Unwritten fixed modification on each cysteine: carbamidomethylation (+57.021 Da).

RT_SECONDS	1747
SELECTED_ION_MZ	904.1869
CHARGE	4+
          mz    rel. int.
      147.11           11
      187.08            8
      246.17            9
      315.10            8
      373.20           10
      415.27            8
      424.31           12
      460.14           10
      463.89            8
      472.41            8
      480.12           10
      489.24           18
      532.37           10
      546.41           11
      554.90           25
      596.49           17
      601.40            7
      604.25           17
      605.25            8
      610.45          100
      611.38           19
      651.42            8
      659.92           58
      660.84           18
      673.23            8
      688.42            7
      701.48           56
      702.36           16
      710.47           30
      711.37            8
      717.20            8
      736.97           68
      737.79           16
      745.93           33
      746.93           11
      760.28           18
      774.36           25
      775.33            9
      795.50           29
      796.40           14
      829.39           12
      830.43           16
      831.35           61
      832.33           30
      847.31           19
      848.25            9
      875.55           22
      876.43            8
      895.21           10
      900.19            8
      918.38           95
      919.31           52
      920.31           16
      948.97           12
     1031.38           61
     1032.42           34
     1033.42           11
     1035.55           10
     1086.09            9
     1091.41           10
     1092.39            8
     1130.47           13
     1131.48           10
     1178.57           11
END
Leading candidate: HAAHTLESPFQVTAVCFGDTGEQVISGGIDNEVK [99%]
Modified residues: only the fixed ones; Elemental formula: C156H241N43O54S; Mass error: +0.8 ppm; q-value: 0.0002; Species: Drosophila melanogaster; Residues whose order the peaks leave open: H1-E7, P9-F10, G18-E22, N31-E32
Explained peaks: 147.11 -> y1 | 246.17 -> y2 | 424.31 -> b8²⁺ | 489.24 -> y4 | 546.41 -> b10²⁺ | 604.25 -> y5 | 605.25 -> y5 iso1 | 610.45 -> b11²⁺ | 659.92 -> b12²⁺ | 710.47 -> b13²⁺ | 717.20 -> y6 | 745.93 -> b14²⁺ | 760.28 -> b7 | 774.36 -> y7 | 775.33 -> y7 iso1 | 795.50 -> b15²⁺ | 831.35 -> y8 | 832.33 -> y8 iso1 | 847.31 -> b8 | 848.25 -> b8 iso1 | 875.55 -> b16²⁺ | 918.38 -> y9 | 919.31 -> y9 iso1 | 948.97 -> b17²⁺ | 1031.38 -> y10 | 1032.42 -> y10 iso1 | 1091.41 -> b10 | 1092.39 -> b10 iso1 | 1130.47 -> y11 | 1131.48 -> y11 iso1 | 1178.57 -> b22²⁺

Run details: Species listed for the study: Drosophila melanogaster and Homo sapiens. Digestion: trypsin. Instrument | Orbitrap Fusion. The fragment scans are low resolution (about ±0.5 m/z).